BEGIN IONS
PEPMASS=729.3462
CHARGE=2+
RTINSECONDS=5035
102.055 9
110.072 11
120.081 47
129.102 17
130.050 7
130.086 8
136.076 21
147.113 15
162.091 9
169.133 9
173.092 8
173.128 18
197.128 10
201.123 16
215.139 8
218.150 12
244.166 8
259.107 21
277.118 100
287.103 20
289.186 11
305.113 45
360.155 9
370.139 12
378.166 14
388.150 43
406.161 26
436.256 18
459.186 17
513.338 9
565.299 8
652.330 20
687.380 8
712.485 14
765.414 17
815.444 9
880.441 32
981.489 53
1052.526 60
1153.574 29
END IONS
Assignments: y_1 +K 147.113, y_2 +A 218.150, y_3 +A 289.186, y_4 +F 436.256, y_5 +E 565.299, y_6 +S 652.330, y_7 +L 765.414, y_8 +D 880.441, y_9 +T 981.489, y_10 +A 1052.526, y_11 +T 1153.574, b_2 +[+42.0106]-DF 305.113, b_3 +T 406.161, y_1-H2O 129.102, y_1-NH3 130.086, y_2-NH3 201.123, b_2-H2O 287.103, b_3-H2O 388.150, b_4-H2O 459.186, a_1 130.050, a_2 277.118, a_3 378.166, int TA 173.092, immonium E 102.055, immonium F 120.081
Best candidate: [+42.0106]-DFTATDLSEFAAK
ID confidence: near certain
Modifications: acetylation on the N-terminus | Calculated monoisotopic mass: 1456.6722 Da | Taxon: Homo sapiens | Residues the ladder does not order: D1-F2

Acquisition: Derived from Homo sapiens. Sample conditions: strain: A549; material: cells; treatment: TNF-alpha; extract: FLAG-TNF receptor complex pull-down, in-gel digestion; method: SILAC labelling; fraction: 5. Digested with trypsin. Ions fragmented via HCD.